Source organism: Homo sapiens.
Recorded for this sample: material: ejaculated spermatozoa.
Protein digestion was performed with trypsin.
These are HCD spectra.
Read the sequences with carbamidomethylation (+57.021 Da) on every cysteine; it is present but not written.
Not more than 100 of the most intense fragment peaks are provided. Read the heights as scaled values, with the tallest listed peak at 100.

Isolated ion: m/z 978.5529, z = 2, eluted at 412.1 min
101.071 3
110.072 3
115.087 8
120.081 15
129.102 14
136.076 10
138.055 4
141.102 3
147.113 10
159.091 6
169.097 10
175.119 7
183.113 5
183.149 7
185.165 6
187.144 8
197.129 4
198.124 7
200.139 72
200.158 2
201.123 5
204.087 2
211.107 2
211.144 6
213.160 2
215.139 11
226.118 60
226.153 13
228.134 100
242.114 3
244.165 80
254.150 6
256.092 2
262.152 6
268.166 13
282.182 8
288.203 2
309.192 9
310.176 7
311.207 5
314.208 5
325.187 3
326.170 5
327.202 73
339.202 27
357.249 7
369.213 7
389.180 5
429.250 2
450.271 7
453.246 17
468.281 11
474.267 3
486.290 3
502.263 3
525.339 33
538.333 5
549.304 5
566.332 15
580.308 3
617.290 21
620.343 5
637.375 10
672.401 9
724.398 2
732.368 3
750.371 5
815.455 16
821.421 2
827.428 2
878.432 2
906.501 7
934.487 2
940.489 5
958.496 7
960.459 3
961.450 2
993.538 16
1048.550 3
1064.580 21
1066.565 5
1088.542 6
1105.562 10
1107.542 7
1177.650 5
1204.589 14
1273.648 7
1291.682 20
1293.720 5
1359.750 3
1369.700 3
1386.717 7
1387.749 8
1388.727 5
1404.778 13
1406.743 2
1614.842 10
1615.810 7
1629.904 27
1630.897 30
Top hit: NLVPQINLASSFFPAIPK, firm, 99%
Modified residues: none; Chemical formula: C93H146N22O24; Theoretical neutral mass: 1955.0880 Da; Error: +1.6 ppm; Bonds covered: 13 of 17; Neutral mass: 1955.091 Da; Order not fixed by the main ion series: N1-L2, P4-Q5, S11-F12, P14-A15
What each peak is: 101.07 immonium Q, 120.08 immonium F, 129.10 y1-H2O, 141.10 internal-PA-CO, 147.11 y1, 169.10 internal-PA, 183.15 internal-IP-CO, 185.17 internal-LV-CO, 197.13 internal-VP, 198.12 internal-PQ-CO, 200.14 a2, 211.11 b2-NH3, 211.14 internal-IP, 213.16 internal-LV, 226.12 internal-PQ, 226.15 y2-H2O, 228.13 b2, 244.17 y2, 282.18 internal-PAI, 309.19 b3-H2O, 310.18 b3-NH3, 325.19 internal-VPQ, 327.20 b3, 339.20 internal-PQI, 357.25 y3, 429.25 internal-FPAI, 453.25 internal-PQIN, 525.34 y5, 566.33 internal-PQINL, 672.40 y6, 815.46 y15++, 906.50 y8, 993.54 y9, 1064.58 y10, 1177.65 y11, 1291.68 y12, 1387.75 y13-NH3, 1404.78 y13, 1629.90 y15, 1630.90 y15 13C